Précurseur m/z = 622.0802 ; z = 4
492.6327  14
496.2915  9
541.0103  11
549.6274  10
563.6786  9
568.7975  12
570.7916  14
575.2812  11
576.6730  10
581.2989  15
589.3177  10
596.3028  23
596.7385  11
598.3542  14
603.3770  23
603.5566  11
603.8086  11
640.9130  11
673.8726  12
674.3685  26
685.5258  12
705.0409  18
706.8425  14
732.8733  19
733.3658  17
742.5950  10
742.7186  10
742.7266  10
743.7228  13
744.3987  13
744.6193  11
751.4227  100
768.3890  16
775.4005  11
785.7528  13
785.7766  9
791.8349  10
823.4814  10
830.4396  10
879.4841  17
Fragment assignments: y6 (751.4227); y7 +Q (879.4841); y10^2+ +DAA (568.7975); y12^2+ +PL (673.8726); y15^2+ +LAE (830.4396); y20^3+ (742.7186); y21^4+ +K (589.3177); b13^2+ (732.8733); b14^2+ +A (768.3890); internal PLDAAQ (596.3028)
Top candidate: MKNPFAHLAEPLDAAQPGKRFF (prob. 90%)
Modified residues: none | Precursor mass error: +7.3 ppm | Cleavages seen: 9 of 21 | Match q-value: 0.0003 | Protein: Cytoplasmic aconitate hydratase (Aco1, P28271) | Position in protein: 1-22 | Precursor neutral mass: 2484.292 Da

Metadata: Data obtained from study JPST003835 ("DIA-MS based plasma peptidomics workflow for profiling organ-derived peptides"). The analysed material came from Mus musculus. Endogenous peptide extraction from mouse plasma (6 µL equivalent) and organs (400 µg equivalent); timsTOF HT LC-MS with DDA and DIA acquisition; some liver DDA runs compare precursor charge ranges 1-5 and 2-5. No digest: the peptides were measured without adding a protease. MS instrument: timsTOF HT.